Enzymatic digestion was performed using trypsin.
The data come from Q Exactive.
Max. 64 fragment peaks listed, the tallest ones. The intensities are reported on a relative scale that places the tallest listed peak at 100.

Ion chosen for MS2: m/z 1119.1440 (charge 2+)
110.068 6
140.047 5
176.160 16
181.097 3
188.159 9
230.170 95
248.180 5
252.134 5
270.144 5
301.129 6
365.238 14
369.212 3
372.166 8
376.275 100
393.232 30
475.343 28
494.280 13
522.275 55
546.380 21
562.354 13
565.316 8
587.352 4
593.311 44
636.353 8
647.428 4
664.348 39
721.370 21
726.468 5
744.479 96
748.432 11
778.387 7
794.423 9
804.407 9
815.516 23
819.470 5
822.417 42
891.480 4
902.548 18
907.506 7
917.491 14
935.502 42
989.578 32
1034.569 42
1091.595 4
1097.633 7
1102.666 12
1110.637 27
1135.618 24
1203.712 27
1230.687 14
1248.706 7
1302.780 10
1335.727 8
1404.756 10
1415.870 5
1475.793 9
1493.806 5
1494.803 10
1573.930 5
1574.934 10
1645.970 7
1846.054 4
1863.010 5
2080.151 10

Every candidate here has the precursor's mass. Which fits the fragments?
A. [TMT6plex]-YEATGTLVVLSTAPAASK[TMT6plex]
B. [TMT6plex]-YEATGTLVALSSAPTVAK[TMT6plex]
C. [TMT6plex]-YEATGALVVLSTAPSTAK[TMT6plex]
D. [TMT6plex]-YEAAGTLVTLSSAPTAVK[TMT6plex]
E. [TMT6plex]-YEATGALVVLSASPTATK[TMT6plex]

D, i.e. [TMT6plex]-YEAAGTLVTLSSAPTAVK[TMT6plex]. Matched b and y fragment ions: 5 for A, 16 for B, 10 for C, 25 for D and 10 for E.

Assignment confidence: 0.99
Assigned peaks:
376.275 y1
475.343 y2
546.380 y3
647.428 y4
744.479 y5
815.516 y6
902.548 y7
989.578 y8
1102.666 y9
1203.712 y10
1302.780 y11
1415.870 y12
1573.930 y14
393.232 b1
522.275 b2
593.311 b3
664.348 b4
721.370 b5
822.417 b6
935.502 b7
1034.569 b8
1135.618 b9
1248.706 b10
1335.727 b11
1493.806 b13
726.468 y5-H2O
804.407 b6-H2O
917.491 b7-H2O
1230.687 b10-H2O
1404.756 b12-H2O
1475.793 b13-H2O
365.238 a1
494.280 a2
565.316 a3
636.353 a4
794.423 a6
907.506 a7
1110.637 parent-NH3^2
252.134 APT-H2O internal
270.144 APT internal
369.212 PTAV internal
230.170 whole tag